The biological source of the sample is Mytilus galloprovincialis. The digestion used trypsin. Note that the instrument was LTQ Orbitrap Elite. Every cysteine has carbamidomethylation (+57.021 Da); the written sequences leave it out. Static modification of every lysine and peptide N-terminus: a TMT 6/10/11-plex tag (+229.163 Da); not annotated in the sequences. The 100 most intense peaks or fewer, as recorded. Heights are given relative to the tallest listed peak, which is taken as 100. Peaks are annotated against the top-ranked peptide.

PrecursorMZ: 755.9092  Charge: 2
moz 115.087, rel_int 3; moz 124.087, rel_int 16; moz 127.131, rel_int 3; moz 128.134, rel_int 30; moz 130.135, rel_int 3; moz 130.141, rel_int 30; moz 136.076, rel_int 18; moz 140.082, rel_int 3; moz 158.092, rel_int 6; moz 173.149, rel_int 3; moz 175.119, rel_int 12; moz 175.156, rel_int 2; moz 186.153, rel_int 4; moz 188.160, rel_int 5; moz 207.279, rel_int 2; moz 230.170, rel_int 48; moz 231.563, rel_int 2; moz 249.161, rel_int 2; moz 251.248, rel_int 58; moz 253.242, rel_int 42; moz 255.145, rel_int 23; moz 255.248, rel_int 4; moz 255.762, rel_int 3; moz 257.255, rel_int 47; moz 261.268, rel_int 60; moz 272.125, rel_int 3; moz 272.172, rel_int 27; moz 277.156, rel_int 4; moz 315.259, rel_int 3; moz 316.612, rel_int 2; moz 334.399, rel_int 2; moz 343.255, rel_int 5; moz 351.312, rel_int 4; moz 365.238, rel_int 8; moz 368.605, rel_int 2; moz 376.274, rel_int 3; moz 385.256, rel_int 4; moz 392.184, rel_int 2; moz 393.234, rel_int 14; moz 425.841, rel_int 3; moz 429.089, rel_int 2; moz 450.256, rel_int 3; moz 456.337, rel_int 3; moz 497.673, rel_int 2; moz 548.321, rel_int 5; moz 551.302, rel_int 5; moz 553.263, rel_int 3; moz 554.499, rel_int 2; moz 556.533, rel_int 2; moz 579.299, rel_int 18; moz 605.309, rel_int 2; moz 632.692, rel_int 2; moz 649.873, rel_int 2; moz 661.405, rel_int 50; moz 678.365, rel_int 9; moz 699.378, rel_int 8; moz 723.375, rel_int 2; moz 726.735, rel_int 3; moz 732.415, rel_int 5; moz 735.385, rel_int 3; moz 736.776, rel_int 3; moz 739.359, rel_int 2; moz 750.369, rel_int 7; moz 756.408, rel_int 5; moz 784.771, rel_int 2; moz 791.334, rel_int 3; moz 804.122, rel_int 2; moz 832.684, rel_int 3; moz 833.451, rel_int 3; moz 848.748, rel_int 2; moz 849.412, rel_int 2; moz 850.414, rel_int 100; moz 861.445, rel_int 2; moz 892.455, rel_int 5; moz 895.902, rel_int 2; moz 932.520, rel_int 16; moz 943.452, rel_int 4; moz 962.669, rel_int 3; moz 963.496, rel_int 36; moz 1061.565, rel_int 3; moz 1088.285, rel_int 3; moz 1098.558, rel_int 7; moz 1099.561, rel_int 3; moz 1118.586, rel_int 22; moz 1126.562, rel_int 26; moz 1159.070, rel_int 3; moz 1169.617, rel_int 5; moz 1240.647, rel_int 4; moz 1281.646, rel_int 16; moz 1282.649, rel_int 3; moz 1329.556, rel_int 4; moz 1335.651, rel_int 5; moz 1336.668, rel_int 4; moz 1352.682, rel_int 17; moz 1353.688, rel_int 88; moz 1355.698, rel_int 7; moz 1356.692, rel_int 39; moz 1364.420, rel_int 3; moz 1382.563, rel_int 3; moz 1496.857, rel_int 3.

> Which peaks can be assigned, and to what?
127.131: tag reporter, 128.134: tag reporter, 130.135: tag reporter, 130.141: tag reporter, 136.076: immonium Y, 158.092: y(1)-NH3, 175.119: y(1), 230.170: intact tag, 255.145: y(2)-NH3, 272.125: int. VGD, 272.172: y(2), 365.238: a(1), 385.256: y(3), 392.184: int. DIY, 393.234: b(1), 450.256: b(2), 548.321: y(4), 551.302: a(3), 579.299: b(3), 661.405: y(5), 678.365: b(4), 735.385: b(5), 833.451: y(7), 850.414: b(6), 932.520: y(8), 963.496: b(7), 1061.565: y(9), 1118.586: y(10), 1126.562: b(8)

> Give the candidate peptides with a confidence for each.
  YGEVGDIYIPR, 0.99

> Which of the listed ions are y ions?
y1, y2, y3, y4, y5, y7, y8, y9 and y10.

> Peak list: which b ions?
b1, b2, b3, b4, b5, b6, b7 and b8.